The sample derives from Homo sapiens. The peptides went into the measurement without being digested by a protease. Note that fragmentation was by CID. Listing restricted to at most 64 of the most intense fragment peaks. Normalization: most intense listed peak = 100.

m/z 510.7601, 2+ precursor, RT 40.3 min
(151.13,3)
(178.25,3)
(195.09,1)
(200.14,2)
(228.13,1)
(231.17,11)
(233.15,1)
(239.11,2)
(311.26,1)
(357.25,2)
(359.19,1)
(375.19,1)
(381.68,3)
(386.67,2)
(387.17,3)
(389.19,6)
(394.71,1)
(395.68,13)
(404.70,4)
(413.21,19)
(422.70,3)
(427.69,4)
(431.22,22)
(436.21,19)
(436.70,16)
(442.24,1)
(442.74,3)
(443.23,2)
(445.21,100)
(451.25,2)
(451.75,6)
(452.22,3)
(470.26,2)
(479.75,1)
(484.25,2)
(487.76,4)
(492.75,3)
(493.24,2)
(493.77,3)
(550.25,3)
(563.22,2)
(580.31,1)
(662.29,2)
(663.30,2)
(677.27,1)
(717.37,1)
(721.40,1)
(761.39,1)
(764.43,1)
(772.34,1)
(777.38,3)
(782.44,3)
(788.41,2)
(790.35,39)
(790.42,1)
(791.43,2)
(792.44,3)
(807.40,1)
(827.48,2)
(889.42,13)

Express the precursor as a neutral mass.
Multiplying (m/z − 1.00728) by 2 gives a neutral mass of 1019.506 Da.

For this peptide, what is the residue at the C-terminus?
Leucine or isoleucine (L/I)

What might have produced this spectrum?
* SRDGM(ox)NIVL: near certain, 99%

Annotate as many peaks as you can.
int NI-CO at 200.14; int NI at 228.13; y2 at 231.17; b7-H2O²⁺ at 386.67; b7-NH3²⁺ at 387.17; b7²⁺ at 395.68; b8-H2O²⁺ at 436.21; b8-NH3²⁺ at 436.70; b8²⁺ at 445.21; b5 at 563.22; b6 at 677.27; b7-H2O at 772.34; y7 at 777.38; b7 at 790.35; b8 at 889.42

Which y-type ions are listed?
y2 and y7.

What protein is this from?
Integrator complex subunit 3 (INTS3, Q68E01), residues 115 to 123.

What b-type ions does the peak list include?
b5, b6, b7 and b8.

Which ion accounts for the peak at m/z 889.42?
m/z 889.42 corresponds to b8, i.e. the first 8 residues (SRDGMNIV), charge 1+.